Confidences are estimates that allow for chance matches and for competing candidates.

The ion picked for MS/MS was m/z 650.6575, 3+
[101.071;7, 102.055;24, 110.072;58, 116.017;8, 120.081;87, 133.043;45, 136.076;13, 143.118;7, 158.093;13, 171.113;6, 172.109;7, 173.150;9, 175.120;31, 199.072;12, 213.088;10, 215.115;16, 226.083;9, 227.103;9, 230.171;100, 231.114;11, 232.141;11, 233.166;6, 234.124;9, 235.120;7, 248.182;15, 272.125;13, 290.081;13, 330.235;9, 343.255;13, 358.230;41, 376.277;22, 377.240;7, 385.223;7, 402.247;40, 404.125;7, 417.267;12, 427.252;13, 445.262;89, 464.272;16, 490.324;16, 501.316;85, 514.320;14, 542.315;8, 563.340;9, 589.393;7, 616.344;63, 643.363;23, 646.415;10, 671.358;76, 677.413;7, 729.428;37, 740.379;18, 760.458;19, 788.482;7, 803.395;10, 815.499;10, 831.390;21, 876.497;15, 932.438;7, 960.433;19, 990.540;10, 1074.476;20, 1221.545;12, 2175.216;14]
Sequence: [TMT6plex]-QSPEC[Carbamidomethyl]ENFLDVGLGR
Posterior probability: 99%
PTMs: a TMT 6/10/11-plex tag on the N-terminus and carbamidomethylation on C5; Molecular formula: C80[13C]4H133N22[15N]O28S; Calculated monoisotopic mass: 1948.9516 Da; Backbone bonds with an ion: 13 of 14; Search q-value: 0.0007; Protein match: A-kinase anchor protein 13 (AKAP13, Q12802); Residues: 1410-1424; Measured neutral mass: 1948.951 Da
Assignments: 230.171 [whole tag]; 445.262 [b2]; 120.081 [imm F]; 501.316 [y5]; 671.358 [b4]; 616.344 [y6]; 133.043 [imm C(cam)]; 358.230 [b1]; 402.247 [y4]; 729.428 [y7]; 175.120 [y1]; 102.055 [imm E]; 643.363 [a4]; 831.390 [b5]; 1074.476 [b7]; 960.433 [b6]; 215.115 [y2-NH3]; 876.497 [y8]; 514.320 [a3]; 427.252 [b2-H2O]; 158.093 [y1-NH3]; 290.081 [internal EC[Carbamidomethyl]]; 272.125 [internal DVG]; 1221.545 [b8]; 417.267 [a2]; 232.141 [y2]; 803.395 [a5]; 990.540 [y9]; 227.103 [internal PE]; 330.235 [a1]; 542.315 [b3]; 932.438 [a6]; 385.223 [y4-NH3]; 101.071 [imm Q]; 143.118 [internal GL-CO]; 404.125 [internal C[Carbamidomethyl]EN]; 171.113 [internal GL]

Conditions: This one is from Homo sapiens. Sample conditions: strain: iPSC line with NKX2-1 GFP and SFTPC tdTomato reporters; material: iPSC-derived alveolar epithelial type 2 cells; genotype: doxycycline-inducible KRAS G12D in AAVS1; extract: whole proteome; tmt mix: doxycycline vs vehicle. The proteins underwent trypsin digestion. Run on Q Exactive HF-X. Multiply charged fragments may be listed at their singly charged m/z, since the data were charge-deconvoluted.